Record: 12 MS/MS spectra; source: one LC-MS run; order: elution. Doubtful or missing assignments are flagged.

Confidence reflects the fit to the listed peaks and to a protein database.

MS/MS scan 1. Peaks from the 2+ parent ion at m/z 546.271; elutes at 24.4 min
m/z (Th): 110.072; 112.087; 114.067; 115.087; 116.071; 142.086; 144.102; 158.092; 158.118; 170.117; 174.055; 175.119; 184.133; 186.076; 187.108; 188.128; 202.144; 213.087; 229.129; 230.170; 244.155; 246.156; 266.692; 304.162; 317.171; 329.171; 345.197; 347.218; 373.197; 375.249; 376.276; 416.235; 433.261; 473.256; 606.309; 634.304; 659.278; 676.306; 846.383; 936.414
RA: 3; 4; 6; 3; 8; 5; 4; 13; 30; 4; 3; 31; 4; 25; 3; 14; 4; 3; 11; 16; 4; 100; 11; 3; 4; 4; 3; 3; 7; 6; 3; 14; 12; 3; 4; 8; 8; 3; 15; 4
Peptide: [TMT6plex]-DAW[Dioxidation]ADPR (confidence 0.65); [TMT6plex]-DAW[Dioxidation]APDR (confidence 0.05); something else (confidence 0.30)
The order of two neighbouring residues is in doubt.
Fragment annotation, assuming the first: {"175.119": "y1", "230.170": "tag ion", "416.235": "b2", "158.092": "y1-NH3", "659.278": "y5-NH3", "634.304": "b3", "606.309": "a3", "112.087": "R-NH3 immonium", "345.197": "b1", "676.306": "y5"}

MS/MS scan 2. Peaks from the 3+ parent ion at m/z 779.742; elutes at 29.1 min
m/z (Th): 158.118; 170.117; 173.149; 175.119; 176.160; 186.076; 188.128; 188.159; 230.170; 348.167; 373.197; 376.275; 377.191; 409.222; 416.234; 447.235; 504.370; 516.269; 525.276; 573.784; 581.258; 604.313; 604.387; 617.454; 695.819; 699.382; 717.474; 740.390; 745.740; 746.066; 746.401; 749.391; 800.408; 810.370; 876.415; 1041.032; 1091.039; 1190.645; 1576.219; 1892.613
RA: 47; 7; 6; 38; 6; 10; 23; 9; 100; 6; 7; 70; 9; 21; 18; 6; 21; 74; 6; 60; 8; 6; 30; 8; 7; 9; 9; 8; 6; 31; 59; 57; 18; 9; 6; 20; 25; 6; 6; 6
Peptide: [TMT6plex]-GETSGRVDDNEETIK[Succinyl]K[TMT6plex] at M+1 (confidence 0.90)
Mods: a TMT 6/10/11-plex tag on the N-terminus, succinylation on K15 and a TMT 6/10/11-plex tag on K16
Fragment annotation: {"230.170": "tag ion", "516.269": "b8(2+)", "376.275": "y1", "573.784": "b9(2+)", "604.387": "y2", "409.222": "b6(2+)", "800.408": "b6-NH3", "416.234": "b2", "810.370": "b13(2+)", "717.474": "y3", "1190.645": "y7", "604.313": "b4"}

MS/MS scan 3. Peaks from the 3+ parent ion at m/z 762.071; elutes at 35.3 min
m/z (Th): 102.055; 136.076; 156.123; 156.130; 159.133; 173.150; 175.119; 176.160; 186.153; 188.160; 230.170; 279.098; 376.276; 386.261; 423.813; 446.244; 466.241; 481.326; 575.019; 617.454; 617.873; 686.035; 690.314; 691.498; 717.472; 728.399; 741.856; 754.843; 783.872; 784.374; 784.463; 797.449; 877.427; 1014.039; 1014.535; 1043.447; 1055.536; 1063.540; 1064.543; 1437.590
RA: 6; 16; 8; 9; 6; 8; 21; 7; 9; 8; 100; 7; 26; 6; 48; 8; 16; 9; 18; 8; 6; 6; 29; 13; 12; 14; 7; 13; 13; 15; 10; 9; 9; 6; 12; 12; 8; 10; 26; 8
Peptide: [TMT6plex]-SEEDMK[Succinyl]GSEDLK[TMT6plex]K[TMT6plex] at M+1 (confidence 0.90)
Mods: a TMT 6/10/11-plex tag on the N-terminus, succinylation on K6, a TMT 6/10/11-plex tag on K12 and a TMT 6/10/11-plex tag on K13
Fragment annotation: {"230.170": "tag ion", "423.813": "y3(2+)", "690.314": "b4", "376.276": "y1", "481.326": "y4(2+)", "797.449": "y9(2+)", "446.244": "b2", "1437.590": "b10", "617.873": "y7(2+)", "102.055": "E immonium"}

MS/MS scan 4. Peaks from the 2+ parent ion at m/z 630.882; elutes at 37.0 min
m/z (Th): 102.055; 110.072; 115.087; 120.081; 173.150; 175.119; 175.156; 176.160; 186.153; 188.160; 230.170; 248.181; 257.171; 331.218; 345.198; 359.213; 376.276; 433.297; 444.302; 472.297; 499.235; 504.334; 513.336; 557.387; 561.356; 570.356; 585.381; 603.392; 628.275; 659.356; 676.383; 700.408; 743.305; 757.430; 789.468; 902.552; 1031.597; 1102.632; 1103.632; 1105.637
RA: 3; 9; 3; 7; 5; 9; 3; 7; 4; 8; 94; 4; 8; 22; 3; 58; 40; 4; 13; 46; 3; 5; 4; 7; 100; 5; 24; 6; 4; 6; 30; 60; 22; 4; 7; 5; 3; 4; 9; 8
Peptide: [TMT6plex]-ELLN[Deamidated]GQK[TMT6plex] (confidence 0.99)
Mods: a TMT 6/10/11-plex tag on the N-terminus, deamidation on N4 and a TMT 6/10/11-plex tag on K7
Fragment annotation: {"561.356": "y3", "230.170": "tag ion", "700.408": "b4", "359.213": "b1", "472.297": "b2", "376.276": "y1", "676.383": "y4", "585.381": "b3", "331.218": "a1", "444.302": "a2", "557.387": "a3", "789.468": "y5", "659.356": "y4-NH3", "504.334": "y2", "902.552": "y6", "757.430": "b5", "102.055": "E immonium"}

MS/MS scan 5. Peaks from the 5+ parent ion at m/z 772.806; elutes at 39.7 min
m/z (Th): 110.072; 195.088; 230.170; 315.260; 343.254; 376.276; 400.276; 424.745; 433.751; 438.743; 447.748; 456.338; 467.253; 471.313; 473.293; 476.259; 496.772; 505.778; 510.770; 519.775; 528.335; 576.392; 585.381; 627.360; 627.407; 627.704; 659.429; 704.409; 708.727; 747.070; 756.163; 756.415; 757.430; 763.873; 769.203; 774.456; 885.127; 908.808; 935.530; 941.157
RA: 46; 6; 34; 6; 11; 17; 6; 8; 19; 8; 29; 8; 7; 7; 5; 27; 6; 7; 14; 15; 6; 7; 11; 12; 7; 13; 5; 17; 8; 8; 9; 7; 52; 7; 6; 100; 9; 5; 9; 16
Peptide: [TMT6plex]-ILEGDHGSPAGEIDDEDK[TMT6plex]DK[TMT6plex]DETETVK[TMT6plex] at M+1 (confidence 0.99)
Mods: a TMT 6/10/11-plex tag on the N-terminus, a TMT 6/10/11-plex tag on K18, a TMT 6/10/11-plex tag on K20 and a TMT 6/10/11-plex tag on K27
Fragment annotation: {"757.430": "b5", "110.072": "H immonium", "230.170": "tag ion", "447.748": "b6(2+)", "476.259": "b7(2+)", "376.276": "y1", "704.409": "y8(2+)", "941.157": "y19(3+)", "519.775": "b8(2+)", "510.770": "b8-H2O(2+)", "585.381": "b3", "343.254": "b1", "885.127": "y17(3+)", "935.530": "y6", "456.338": "b2", "747.070": "y13(3+)", "708.727": "y12(3+)", "438.743": "b6-H2O(2+)", "576.392": "y3", "467.253": "b7-H2O(2+)", "769.203": "parent-NH3(5+)", "195.088": "internal HG", "315.260": "a1", "473.293": "internal DK[TMT6plex]", "908.808": "y18(3+)"}

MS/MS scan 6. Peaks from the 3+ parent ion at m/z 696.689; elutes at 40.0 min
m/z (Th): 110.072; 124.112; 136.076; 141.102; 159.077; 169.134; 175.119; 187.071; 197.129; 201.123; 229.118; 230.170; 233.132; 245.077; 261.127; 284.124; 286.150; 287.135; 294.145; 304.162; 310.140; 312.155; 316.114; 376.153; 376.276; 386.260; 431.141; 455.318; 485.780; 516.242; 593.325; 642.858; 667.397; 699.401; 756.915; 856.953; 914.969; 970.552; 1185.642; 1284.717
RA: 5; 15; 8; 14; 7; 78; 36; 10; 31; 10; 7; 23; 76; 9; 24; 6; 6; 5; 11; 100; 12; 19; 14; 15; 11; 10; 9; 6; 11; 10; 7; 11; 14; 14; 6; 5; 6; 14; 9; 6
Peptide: M[Oxidation]LDAEDIVNTPK[TMT6plex]PDER (confidence 0.99)
Mods: oxidation on M1 and a TMT 6/10/11-plex tag on K12
Fragment annotation: {"304.162": "y2", "233.132": "a2", "175.119": "y1", "197.129": "b2-CH4SO", "261.127": "b2", "230.170": "tag ion", "312.155": "b3-CH4SO", "376.153": "b3", "970.552": "y6", "699.401": "y10(2+)", "667.397": "internal PK[TMT6plex]PD", "316.114": "internal DAE", "485.780": "y6(2+)", "642.858": "y9(2+)", "516.242": "y4", "201.123": "internal LD-CO", "187.071": "internal DA", "245.077": "internal ED", "431.141": "internal DAED", "1185.642": "y8", "159.077": "internal DA-CO", "593.325": "y8(2+)", "229.118": "internal LD", "455.318": "internal PK[TMT6plex]", "756.915": "y11(2+)", "286.150": "y2-H2O", "1284.717": "y9", "287.135": "y2-NH3", "856.953": "y13(2+)"}

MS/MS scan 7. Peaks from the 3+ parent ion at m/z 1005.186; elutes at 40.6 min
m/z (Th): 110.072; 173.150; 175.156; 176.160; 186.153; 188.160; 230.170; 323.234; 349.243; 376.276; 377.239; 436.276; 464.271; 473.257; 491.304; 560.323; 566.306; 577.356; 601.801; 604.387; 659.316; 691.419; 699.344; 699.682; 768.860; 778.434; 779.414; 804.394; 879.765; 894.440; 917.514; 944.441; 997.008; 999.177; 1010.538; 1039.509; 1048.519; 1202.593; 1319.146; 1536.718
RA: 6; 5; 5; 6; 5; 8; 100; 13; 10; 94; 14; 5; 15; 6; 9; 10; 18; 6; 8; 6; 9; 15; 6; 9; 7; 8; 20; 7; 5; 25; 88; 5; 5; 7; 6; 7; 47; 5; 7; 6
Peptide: [TMT6plex]-FSLSDDQNERDSK[TMT6plex]DPESLDK[TMT6plex] at M+1 (confidence 0.99)
Mods: a TMT 6/10/11-plex tag on the N-terminus, a TMT 6/10/11-plex tag on K13 and a TMT 6/10/11-plex tag on K20
Fragment annotation: {"230.170": "tag ion", "376.276": "y1", "917.514": "y6", "1048.519": "b14(2+)", "894.440": "b6", "779.414": "b5", "691.419": "y4", "464.271": "b2", "377.239": "b1", "560.323": "internal DSK[TMT6plex]", "349.243": "a1", "491.304": "y2", "768.860": "b11(2+)", "1319.146": "b19(2+)", "1039.509": "b14-H2O(2+)", "999.177": "parent-NH3(3+)", "604.387": "y3", "1536.718": "b11", "577.356": "b3", "436.276": "a2"}

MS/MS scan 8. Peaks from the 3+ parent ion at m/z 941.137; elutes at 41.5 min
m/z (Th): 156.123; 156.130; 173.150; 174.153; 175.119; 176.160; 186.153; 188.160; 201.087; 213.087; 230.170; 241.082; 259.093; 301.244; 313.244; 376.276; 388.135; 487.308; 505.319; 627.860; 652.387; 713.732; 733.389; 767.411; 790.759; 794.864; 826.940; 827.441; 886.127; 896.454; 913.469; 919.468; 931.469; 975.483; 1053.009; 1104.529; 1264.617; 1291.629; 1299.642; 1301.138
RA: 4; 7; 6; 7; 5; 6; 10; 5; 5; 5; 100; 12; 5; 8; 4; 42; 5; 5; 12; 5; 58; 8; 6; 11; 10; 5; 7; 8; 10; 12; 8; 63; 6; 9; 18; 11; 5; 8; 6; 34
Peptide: [TMT6plex]-SAETEK[Succinyl]EM[Oxidation]ANMK[TMT6plex]EDFEK[TMT6plex] at M+1 (confidence 0.20); [TMT6plex]-SAETEK[Succinyl]EMANM[Oxidation]K[TMT6plex]EDFEK[TMT6plex] at M+1 (confidence 0.20); something else (confidence 0.60)
The peaks do not settle the modification site.
Fragment annotation, assuming the first: {"230.170": "tag ion", "919.468": "parent-CH4SO(3+)", "652.387": "y3", "376.276": "y1", "505.319": "y2", "896.454": "y5", "767.411": "y4", "1104.529": "b7", "975.483": "b6", "487.308": "y2-H2O"}

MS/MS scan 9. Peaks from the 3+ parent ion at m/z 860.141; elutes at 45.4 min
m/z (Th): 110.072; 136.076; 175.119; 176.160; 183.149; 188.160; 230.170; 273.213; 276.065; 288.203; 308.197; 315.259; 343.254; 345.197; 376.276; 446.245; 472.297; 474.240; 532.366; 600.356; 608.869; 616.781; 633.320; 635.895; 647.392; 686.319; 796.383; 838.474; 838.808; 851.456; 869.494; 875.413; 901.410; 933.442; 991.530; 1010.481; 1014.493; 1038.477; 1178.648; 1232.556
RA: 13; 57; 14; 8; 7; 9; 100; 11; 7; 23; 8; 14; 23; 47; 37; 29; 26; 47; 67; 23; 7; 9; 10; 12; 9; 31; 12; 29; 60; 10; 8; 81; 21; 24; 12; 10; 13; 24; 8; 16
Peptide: [TMT6plex]-DEPDTNLVALM[Oxidation]K[TMT6plex]EDGVK[TMT6plex] at M+1 (confidence 0.99)
Mods: a TMT 6/10/11-plex tag on the N-terminus, oxidation on M11, a TMT 6/10/11-plex tag on K12 and a TMT 6/10/11-plex tag on K17
Fragment annotation: {"230.170": "tag ion", "532.366": "y3", "838.808": "parent-CH4SO(3+) M+1", "345.197": "b1", "474.240": "b2", "376.276": "y1", "686.319": "b4", "838.474": "parent-CH4SO(3+)", "446.245": "a2", "901.410": "b6", "1014.493": "b7", "647.392": "y4"}

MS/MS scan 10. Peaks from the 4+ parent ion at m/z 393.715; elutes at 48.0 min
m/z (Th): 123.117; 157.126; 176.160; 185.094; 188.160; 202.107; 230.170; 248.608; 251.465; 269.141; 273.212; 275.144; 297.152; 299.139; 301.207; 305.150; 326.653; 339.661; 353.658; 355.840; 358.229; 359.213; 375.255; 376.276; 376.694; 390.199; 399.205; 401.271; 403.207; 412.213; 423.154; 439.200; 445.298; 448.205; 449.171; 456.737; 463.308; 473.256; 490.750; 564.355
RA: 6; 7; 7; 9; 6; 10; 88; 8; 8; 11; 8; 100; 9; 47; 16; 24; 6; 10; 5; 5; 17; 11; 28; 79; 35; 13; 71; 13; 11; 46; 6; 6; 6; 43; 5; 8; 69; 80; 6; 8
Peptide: [TMT6plex]-AGDLGVDLTSK[TMT6plex] with a calcium ion in place of two protons (+37.947 Da) (unlocalised) (confidence 0.90)
Fragment annotation: {"230.170": "tag ion", "376.276": "y1", "463.308": "y2", "358.229": "b2", "301.207": "b1", "564.355": "y3", "273.212": "a1", "445.298": "y2-H2O", "423.154": "internal D[Cation:Ca]LGV"}

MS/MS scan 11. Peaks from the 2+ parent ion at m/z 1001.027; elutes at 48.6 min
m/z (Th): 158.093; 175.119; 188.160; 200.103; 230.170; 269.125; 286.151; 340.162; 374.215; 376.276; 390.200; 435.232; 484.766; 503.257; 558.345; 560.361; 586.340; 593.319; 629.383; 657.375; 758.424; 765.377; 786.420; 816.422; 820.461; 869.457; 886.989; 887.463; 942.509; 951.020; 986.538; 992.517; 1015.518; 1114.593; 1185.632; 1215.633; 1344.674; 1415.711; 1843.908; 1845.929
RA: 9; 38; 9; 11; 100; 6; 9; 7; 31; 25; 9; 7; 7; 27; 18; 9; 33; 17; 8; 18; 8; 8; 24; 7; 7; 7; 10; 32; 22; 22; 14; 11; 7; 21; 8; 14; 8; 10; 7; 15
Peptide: [TMT6plex]-QK[Succinyl]AETVQAALEEAQR (confidence 0.90)
Mods: a TMT 6/10/11-plex tag on the N-terminus and succinylation on K2
Fragment annotation: {"230.170": "tag ion", "175.119": "y1", "586.340": "b2", "887.463": "b5", "374.215": "y3", "503.257": "y4", "786.420": "b4", "1114.593": "b7", "558.345": "a2", "657.375": "b3", "593.319": "b8(2+)", "986.538": "b6", "1215.633": "y11", "200.103": "internal QA", "992.517": "parent-NH3(2+)", "1415.711": "y13", "158.093": "y1-NH3", "286.151": "y2-NH3", "1344.674": "y12", "1185.632": "b8", "629.383": "a3", "758.424": "a4", "1015.518": "y9", "816.422": "y7", "435.232": "y8-H2O(2+)", "869.457": "b5-H2O"}

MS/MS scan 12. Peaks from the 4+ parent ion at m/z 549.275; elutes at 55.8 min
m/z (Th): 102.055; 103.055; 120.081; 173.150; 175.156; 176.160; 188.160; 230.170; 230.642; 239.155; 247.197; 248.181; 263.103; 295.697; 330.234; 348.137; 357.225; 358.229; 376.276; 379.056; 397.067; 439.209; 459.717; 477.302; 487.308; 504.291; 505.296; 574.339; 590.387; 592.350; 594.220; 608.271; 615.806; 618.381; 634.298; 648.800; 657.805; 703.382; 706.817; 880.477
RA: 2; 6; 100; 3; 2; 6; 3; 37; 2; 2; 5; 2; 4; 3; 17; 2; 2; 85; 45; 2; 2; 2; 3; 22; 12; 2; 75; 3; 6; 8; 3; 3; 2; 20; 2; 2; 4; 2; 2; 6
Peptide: [TMT6plex]-QFIFDVVNEGGESEK[TMT6plex] + a calcium ion in place of two protons (+37.947 Da) (site open) (confidence 0.90)
Fragment annotation: {"120.081": "F immonium", "358.229": "b1", "505.296": "b2", "376.276": "y1", "230.170": "tag ion", "477.302": "a2", "618.381": "b3", "330.234": "a1", "487.308": "y2-H2O", "592.350": "y3", "590.387": "a3", "880.477": "b5", "263.103": "internal FD", "657.805": "y10(2+)", "574.339": "y3-H2O", "608.271": "y9(2+)", "703.382": "y4-H2O", "648.800": "y10-H2O(2+)", "102.055": "E immonium"}

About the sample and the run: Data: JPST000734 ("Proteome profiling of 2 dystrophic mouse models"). Sample from Mus musculus. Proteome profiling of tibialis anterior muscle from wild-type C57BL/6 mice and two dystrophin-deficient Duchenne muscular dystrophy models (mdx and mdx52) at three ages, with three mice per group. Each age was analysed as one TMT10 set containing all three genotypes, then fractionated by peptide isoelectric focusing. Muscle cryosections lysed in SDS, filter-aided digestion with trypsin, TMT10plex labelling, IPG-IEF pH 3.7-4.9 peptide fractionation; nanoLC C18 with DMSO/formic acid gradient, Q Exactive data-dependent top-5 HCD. Recorded for this sample: strain: C57BL/6 background; material: tibialis anterior muscle; health: mixed: healthy and Duchenne muscular dystrophy models; time: 16 weeks of age; multiplexed genotypes: wild type, mdx, mdx52 (3 mice each); fraction: IEF fraction 22. For digestion, trypsin was used. The instrument in this experiment was Q Exactive; ions were fragmented by HCD.